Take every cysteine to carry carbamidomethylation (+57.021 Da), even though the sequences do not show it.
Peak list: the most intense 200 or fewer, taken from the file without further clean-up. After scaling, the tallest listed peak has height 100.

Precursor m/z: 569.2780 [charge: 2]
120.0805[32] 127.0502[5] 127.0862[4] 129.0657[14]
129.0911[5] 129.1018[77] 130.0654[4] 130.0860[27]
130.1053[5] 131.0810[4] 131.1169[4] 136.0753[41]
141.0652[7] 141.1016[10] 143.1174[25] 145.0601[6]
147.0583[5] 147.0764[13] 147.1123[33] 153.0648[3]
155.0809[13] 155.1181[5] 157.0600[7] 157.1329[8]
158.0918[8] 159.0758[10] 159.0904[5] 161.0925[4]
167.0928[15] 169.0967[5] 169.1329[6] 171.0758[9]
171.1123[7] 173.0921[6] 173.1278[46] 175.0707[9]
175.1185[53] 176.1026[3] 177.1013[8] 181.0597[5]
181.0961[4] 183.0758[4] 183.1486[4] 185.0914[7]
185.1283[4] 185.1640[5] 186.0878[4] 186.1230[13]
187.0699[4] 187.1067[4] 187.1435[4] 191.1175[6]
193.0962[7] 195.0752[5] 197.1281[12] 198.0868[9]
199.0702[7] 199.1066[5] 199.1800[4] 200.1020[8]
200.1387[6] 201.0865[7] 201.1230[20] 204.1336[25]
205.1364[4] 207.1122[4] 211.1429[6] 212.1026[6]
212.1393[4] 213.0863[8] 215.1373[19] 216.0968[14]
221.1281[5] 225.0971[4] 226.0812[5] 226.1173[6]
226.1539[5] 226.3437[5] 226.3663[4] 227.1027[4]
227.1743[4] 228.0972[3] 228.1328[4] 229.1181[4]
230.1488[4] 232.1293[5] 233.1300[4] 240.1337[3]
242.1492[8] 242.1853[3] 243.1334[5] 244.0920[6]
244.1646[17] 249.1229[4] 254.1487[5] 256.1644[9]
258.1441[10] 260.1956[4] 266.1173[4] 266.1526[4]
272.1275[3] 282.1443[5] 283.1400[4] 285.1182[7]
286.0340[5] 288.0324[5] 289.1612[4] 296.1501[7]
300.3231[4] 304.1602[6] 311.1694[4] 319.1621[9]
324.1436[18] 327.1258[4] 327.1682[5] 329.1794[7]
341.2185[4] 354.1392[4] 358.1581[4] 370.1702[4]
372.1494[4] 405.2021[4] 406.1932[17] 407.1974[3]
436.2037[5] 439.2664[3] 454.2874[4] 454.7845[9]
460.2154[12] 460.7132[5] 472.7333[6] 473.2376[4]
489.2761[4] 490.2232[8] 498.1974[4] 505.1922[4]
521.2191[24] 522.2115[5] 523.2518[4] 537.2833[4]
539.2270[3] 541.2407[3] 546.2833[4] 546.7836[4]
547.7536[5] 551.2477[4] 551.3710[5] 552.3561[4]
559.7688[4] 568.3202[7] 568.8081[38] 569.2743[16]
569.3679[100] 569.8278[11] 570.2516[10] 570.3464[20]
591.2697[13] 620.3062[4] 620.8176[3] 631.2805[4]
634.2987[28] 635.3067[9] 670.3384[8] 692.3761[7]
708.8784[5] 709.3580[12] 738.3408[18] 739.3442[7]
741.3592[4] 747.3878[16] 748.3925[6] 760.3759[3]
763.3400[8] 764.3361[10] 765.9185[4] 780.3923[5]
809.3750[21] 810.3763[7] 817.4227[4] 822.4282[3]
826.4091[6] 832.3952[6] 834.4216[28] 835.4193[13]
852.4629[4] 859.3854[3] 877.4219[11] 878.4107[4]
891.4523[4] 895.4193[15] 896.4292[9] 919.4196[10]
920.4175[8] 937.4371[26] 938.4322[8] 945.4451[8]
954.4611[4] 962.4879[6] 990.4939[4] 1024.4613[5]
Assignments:
175.1185 y1
173.1278 a2
120.0805 immonium F
937.4371 y8
809.3750 y7
201.1230 b2
738.3408 y6
569.2743 precursor++
591.2697 y5
460.2154 y8-H2O++
919.4196 y8-H2O
490.2232 y4
938.4322 y8 isotope
920.4175 y8-H2O isotope
158.0918 y1-NH3
739.3442 y6 isotope
329.1794 b3
810.3763 y7 isotope
304.1602 y2
460.7132 y8-H2O++ isotope
311.1694 b3-H2O
ID: TVQAFTGEER - almost certain, 99%
PTMs: none
Error: -4.2 ppm
Share of listed intensity explained: 18%
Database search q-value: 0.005

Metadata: Species: Arabidopsis thaliana. Experimental condition: material: anthers; time: flower stage 12-15; extract: immunoprecipitate. Proteins were subjected to digestion with trypsin. How were the spectra acquired? On LTQ, using HCD.